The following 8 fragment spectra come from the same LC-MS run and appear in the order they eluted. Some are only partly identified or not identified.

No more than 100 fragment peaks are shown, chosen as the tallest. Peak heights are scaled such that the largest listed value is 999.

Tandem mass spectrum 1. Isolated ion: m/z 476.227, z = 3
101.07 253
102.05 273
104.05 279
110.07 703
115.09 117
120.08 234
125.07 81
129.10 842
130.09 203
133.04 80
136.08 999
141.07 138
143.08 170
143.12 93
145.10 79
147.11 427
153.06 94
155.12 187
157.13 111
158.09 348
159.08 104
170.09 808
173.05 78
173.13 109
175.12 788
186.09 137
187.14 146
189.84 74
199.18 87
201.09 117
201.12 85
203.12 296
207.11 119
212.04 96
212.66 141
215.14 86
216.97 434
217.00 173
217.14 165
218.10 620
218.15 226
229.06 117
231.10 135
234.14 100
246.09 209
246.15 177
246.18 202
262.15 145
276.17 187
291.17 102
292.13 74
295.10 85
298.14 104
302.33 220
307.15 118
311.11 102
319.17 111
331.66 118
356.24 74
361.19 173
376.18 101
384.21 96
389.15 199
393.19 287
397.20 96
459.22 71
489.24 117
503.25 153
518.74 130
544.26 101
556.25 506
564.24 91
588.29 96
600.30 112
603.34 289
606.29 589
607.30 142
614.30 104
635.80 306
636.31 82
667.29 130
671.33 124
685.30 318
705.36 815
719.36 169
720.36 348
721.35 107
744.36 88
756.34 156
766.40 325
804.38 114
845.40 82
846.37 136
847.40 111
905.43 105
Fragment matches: 175.12 [y_1 +R]; 393.19 [y_3 +SM]; 556.25 [y_4 +Y]; 685.30 [y_5 +E]; 756.34 [y_6 +A]; 600.30 [b_6]; 671.33 [b_7 +A]; 158.09 [y_1-NH3]; 667.29 [y_5-H2O]; 102.05 [imm. E]; 104.05 [imm. M]; 136.08 [imm. Y]
Top hit: AKEAAEAAEYSMR
Match confidence: 90%
Bonds covered: 6 of 12; From protein: Coiled-coil protein (QR46_0215, A0A132P0A8)

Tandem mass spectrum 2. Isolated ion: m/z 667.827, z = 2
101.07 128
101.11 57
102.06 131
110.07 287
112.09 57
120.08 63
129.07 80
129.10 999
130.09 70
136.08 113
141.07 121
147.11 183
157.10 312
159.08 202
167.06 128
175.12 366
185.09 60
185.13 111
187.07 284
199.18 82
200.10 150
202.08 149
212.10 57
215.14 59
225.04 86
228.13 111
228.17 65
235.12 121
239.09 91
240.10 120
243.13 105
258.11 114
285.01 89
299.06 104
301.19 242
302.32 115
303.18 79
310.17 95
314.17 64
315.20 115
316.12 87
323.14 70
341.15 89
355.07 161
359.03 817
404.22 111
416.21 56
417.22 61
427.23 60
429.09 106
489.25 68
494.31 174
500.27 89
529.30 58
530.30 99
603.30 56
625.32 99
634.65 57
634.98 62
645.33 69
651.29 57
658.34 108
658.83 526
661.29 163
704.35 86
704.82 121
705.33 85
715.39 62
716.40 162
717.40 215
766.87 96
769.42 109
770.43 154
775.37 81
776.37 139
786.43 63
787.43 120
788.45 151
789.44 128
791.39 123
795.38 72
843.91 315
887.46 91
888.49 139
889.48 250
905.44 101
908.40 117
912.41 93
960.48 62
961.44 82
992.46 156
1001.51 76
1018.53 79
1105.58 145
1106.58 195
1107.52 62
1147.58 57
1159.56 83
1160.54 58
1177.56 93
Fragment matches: none
Top hit: none found

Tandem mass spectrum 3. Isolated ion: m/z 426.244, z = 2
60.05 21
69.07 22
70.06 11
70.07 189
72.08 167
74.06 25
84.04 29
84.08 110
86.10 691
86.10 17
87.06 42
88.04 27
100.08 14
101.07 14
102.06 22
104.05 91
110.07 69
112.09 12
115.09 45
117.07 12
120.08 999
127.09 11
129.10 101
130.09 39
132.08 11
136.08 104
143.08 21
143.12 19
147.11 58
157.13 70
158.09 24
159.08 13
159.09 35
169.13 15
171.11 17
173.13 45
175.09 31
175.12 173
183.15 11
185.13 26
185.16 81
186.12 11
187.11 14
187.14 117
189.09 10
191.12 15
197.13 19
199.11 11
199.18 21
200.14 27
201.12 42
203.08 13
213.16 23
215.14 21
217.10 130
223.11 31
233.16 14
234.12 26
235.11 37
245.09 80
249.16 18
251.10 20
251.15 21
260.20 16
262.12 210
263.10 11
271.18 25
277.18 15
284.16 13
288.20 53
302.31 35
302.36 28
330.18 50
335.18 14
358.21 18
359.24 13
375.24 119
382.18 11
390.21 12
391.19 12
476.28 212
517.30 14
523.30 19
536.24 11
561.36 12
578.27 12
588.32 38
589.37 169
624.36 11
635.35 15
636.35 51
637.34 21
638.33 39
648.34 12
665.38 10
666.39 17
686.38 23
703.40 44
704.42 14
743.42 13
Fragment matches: 175.12 [y_1 +R]; 288.20 [y_2 +I]; 375.24 [y_3 +S]; 476.28 [y_4 +T]; 589.37 [y_5 +I]; 262.12 [b_2 +FN]; 158.09 [y_1-NH3]; 271.18 [y_2-NH3]; 358.21 [y_3-NH3]; 686.38 [y_6-NH3]; 245.09 [b_2-NH3]; 234.12 [a_2]; 173.13 [internal SI-CO]; 187.14 [internal IT-CO]; 189.09 [internal TS]; 197.13 [internal IT-H2O]; 201.12 [internal SI]; 215.14 [internal IT]; 60.05 [imm. S]; 74.06 [imm. T]; 86.10 [imm. L/I]; 87.06 [imm. N]; 112.09 [imm. R-NH3]; 120.08 [imm. F]
Top hit: FNITSIR at M+1
Match confidence: 90%
Bonds covered: 5 of 6

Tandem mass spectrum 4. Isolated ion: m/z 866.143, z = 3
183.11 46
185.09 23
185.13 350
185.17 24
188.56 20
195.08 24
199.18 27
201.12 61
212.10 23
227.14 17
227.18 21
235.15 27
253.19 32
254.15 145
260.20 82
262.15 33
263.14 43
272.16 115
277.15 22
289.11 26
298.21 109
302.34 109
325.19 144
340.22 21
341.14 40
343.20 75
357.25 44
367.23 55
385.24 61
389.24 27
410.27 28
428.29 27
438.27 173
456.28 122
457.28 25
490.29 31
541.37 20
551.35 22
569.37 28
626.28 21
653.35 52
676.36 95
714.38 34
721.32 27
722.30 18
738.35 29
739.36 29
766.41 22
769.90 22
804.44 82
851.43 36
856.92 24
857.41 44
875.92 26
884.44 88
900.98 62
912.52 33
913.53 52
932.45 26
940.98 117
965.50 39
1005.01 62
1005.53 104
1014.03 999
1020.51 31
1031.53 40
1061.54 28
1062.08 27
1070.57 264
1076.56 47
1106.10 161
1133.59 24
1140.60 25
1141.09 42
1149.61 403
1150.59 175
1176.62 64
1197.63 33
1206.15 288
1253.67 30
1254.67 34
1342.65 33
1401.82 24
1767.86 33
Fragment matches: none
Top hit: no peptide assigned

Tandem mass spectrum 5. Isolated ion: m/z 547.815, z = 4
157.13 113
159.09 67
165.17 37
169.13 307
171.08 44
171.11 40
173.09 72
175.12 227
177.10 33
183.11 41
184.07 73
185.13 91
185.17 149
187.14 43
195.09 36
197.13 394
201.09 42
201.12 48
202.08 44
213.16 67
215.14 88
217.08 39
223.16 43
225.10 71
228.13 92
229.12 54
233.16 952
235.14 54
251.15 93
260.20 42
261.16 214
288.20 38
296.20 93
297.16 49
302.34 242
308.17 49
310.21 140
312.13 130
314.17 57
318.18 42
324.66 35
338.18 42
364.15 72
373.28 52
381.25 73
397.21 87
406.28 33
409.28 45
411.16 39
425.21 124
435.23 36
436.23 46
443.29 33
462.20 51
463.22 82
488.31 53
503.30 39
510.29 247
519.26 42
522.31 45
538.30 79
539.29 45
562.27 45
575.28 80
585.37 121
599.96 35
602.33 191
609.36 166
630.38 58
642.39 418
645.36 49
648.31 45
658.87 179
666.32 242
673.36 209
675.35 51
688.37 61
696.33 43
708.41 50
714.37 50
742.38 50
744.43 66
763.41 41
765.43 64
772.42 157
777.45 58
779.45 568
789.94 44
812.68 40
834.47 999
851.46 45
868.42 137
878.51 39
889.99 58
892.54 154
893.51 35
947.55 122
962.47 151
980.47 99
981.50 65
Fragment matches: none
Top hit: not identified

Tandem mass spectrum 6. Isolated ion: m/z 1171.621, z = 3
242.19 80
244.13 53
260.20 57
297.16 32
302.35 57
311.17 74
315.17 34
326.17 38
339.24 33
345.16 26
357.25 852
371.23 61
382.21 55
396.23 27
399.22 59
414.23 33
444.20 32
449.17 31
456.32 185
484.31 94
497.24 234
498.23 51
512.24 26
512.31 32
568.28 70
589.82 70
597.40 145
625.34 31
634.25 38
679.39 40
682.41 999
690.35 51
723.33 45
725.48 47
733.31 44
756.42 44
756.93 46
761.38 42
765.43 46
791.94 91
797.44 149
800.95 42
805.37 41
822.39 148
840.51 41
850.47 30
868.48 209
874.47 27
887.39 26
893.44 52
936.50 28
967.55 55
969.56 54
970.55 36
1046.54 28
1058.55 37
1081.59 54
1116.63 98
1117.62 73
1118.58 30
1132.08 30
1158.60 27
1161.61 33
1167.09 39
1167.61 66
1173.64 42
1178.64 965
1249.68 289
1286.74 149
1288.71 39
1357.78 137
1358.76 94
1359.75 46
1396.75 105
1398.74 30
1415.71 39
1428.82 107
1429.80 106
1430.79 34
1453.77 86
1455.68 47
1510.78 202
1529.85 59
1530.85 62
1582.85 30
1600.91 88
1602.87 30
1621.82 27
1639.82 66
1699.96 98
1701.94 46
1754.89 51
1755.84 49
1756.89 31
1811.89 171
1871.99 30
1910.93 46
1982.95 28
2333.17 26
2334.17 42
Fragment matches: none
Top hit: not identified

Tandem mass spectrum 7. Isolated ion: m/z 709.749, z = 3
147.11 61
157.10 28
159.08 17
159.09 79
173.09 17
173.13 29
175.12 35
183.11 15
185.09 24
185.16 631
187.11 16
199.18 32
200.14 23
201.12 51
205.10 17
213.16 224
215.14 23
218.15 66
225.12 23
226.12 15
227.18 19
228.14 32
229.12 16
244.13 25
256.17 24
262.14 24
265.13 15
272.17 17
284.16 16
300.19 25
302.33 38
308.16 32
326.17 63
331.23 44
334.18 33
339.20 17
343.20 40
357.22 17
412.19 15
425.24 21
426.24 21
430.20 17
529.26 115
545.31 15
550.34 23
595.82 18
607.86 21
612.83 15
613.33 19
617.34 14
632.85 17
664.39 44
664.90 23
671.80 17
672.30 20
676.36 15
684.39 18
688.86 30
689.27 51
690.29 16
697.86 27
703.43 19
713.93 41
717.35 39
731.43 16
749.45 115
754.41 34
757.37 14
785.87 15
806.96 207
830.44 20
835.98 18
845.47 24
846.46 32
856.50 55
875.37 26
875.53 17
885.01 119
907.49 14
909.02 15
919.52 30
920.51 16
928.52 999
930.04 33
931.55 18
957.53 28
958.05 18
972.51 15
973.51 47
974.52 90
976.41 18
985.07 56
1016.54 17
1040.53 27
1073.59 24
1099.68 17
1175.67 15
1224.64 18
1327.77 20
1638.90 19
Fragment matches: none
Top hit: unassigned

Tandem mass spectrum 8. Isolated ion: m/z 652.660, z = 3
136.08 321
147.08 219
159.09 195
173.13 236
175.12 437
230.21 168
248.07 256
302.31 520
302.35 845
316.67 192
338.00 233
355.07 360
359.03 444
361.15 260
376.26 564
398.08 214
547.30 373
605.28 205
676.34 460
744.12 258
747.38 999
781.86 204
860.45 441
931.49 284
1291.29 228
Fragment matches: none
Top hit: no peptide assigned

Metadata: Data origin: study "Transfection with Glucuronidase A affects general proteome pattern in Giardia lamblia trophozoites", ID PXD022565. Species: Giardia duodenalis assemblage B. Sample details: strain: WBC6; material: trophozoites; genotype: wild type (untransfected); medium: modified TYI-S-33. The digesting enzyme was trypsin. Which instrument and fragmentation? Q Exactive HF and HCD.